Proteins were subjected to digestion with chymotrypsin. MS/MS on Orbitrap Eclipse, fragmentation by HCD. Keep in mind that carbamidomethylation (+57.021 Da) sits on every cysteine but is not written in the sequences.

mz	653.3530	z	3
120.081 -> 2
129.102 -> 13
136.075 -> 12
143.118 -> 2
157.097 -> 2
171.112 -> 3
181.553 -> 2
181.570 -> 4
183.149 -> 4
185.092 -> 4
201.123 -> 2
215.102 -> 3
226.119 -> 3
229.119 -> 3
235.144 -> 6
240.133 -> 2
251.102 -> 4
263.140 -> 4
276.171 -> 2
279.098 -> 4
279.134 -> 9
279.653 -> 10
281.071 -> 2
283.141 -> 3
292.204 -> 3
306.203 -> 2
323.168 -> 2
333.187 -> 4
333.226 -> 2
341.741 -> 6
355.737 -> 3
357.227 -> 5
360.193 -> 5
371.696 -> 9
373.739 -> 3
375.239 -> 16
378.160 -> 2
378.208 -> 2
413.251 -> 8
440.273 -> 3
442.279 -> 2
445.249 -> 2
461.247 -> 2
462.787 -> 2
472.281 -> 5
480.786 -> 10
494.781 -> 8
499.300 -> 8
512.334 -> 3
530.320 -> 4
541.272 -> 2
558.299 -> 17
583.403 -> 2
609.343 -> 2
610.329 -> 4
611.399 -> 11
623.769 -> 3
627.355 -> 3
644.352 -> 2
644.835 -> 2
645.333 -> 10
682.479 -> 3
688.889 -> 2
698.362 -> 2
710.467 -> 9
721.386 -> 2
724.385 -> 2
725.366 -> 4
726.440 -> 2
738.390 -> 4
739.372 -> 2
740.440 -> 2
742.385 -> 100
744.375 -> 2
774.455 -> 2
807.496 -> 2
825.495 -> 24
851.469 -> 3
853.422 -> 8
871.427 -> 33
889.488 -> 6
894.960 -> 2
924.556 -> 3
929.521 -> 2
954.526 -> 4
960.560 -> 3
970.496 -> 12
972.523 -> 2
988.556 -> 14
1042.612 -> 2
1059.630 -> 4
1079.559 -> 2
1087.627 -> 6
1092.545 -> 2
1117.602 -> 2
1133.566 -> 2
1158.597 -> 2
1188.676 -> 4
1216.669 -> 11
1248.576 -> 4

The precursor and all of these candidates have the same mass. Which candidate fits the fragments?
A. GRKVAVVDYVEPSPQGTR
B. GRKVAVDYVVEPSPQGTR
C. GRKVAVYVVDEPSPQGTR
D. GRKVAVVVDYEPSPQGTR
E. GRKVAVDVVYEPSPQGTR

Best fit: A

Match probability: 99%
Interpreted peaks:
* 742.39 = y7
* 871.43 = y8
* 825.50 = b8
* 558.30 = y5
* 988.56 = b9
* 970.50 = y9
* 136.08 = Y immonium
* 1216.67 = b11
* 611.40 = b6
* 645.33 = y6
* 279.65 = y5^2
* 371.70 = y7^2
* 710.47 = b7
* 413.25 = b8^2
* 494.78 = b9^2
* 853.42 = y8-H2O
* 235.14 = int(YV-CO)
* 1087.63 = b10
* 251.10 = int(DY-CO)
* 263.14 = int(YV)
* 279.10 = int(DY)
* 1188.68 = a11
* 333.19 = y3
* 1059.63 = a10
* 1248.58 = y11
* 185.09 = int(PS)
* 512.33 = b5
* 226.12 = int(PQ)
* 960.56 = a9
* 171.11 = int(VA)
* 283.14 = int(PQG)
* 229.12 = int(VE)
* 355.74 = b7^2
* 215.10 = int(VD)
* 583.40 = a6
* 1133.57 = y10
* 323.17 = y6^2
* 306.20 = b6^2
* 541.27 = y5-NH3
* 461.25 = y4
* 143.12 = int(VA-CO)
* 157.10 = int(PS-CO)
* 201.12 = int(VE-CO)